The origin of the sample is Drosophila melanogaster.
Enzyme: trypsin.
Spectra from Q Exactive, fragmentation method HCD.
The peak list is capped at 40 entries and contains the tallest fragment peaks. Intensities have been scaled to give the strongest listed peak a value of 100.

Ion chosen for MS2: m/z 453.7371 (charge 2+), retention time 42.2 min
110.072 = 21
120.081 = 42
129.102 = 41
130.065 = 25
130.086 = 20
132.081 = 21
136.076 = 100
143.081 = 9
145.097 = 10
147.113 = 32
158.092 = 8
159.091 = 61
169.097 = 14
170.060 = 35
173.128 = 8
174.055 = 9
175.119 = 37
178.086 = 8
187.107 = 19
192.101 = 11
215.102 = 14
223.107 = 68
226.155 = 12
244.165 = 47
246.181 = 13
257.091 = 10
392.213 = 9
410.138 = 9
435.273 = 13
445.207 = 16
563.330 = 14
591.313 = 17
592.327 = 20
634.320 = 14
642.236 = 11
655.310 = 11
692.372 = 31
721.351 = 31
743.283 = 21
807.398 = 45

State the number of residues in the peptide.
7 residues in total.

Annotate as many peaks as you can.
y1 +R = 175.119, y3 +FL = 435.273, y4 +Q = 563.330, y5 +E = 692.372, y6 +D = 807.398, b2 +VD = 215.102, y1-NH3 = 158.092, a2 = 187.107, imm(F) = 120.081

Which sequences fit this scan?
VDEQFLR, 0.99

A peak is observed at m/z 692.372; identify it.
m/z 692.372 is assigned as y5, that is, the last 5 residues (EQFLR), charge 1+.

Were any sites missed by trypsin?
No site was missed.

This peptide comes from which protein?
RNA helicase aquarius (salsa, Q7KSN8), residues 413 to 419.